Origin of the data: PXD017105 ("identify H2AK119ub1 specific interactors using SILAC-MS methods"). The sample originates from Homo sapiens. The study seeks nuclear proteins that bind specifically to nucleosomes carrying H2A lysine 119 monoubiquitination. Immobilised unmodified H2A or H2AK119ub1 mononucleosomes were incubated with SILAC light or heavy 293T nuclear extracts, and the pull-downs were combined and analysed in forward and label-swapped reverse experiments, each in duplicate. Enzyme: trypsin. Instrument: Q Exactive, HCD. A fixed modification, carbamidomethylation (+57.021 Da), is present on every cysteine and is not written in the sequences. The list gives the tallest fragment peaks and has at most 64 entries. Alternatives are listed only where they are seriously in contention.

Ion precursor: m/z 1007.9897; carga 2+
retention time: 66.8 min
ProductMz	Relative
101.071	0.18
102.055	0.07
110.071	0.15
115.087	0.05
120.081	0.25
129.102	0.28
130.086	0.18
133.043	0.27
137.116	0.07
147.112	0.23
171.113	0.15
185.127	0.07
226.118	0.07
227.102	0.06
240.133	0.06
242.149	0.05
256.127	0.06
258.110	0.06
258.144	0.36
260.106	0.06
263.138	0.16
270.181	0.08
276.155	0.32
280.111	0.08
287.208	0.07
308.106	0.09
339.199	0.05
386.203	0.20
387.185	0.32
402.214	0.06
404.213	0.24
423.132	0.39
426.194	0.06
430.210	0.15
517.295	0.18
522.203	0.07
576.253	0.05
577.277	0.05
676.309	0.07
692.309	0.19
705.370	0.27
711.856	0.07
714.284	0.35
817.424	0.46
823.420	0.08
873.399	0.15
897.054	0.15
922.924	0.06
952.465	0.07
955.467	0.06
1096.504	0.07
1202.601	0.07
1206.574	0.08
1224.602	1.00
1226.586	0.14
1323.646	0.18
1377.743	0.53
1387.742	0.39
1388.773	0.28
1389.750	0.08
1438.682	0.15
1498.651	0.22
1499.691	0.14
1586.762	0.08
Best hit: LGVCFDVPTASVTEIQEK + a sodium ion in place of a proton (+21.982 Da) (site open), good, 90%
Source protein: Nucleolar RNA helicase 2 (DDX21, Q9NR30) | Position in protein: 679-696 | Organism: Homo sapiens | Precursor neutral mass: 2013.965 Da
Labelled peaks:
- Q immonium, 101.071
- E immonium, 102.055
- F immonium, 120.081
- y_1-H2O, 129.102
- y_1-NH3, 130.086
- C(cam) immonium, 133.043
- y_1, 147.112
- b_2, 171.113
- int. IQ, 242.149
- int. QE, 258.110
- y_2-H2O, 258.144
- int. VC, 260.106
- b_3, 270.181
- y_2, 276.155
- int. CF-CO, 280.111
- int. CF, 308.106
- y_3-H2O, 386.203
- y_3-NH3, 387.185
- a_4, 402.214
- y_3, 404.213
- int. CFD, 423.132
- b_4, 430.210
- y_4, 517.295
- int. VCFD, 522.203
- b_5, 577.277
- b_6, 692.309
- y_15 2+, 873.399
- y_16 2+, 922.924
- y_8, 955.467
- y_11, 1224.602
- y_13, 1438.682